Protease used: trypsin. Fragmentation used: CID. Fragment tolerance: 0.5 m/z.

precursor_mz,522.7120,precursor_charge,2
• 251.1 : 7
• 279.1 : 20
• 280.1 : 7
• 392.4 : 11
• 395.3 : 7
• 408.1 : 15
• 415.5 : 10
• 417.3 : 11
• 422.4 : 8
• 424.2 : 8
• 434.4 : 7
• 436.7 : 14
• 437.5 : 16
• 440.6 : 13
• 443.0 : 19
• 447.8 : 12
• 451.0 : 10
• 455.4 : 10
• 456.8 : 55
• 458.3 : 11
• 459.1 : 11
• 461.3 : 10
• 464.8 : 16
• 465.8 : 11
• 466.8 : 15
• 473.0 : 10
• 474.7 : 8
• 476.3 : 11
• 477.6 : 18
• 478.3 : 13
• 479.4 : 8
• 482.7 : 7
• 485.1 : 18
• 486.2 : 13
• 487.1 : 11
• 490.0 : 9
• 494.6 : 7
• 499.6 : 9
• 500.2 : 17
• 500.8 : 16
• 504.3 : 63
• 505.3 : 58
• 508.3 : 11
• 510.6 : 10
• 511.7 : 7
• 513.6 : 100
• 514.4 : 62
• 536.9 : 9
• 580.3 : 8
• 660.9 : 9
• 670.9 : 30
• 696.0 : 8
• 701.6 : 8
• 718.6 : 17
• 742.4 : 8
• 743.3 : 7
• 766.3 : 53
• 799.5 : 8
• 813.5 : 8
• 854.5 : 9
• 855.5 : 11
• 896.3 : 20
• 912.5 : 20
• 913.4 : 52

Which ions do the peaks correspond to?
508.3: y4 | 766.3: y6 | 408.1: b3 | 913.4: b7 | 896.3: b7-NH3 | 251.1: a2 | 279.1: b2 or y2 | 513.6: precursor-H2O^2

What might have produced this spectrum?
DYEENDFL
Confidence: 95%

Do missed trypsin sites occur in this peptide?
There are none.

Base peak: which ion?
Identity of m/z 513.6: precursor-H2O^2 - the whole peptide after loss of water.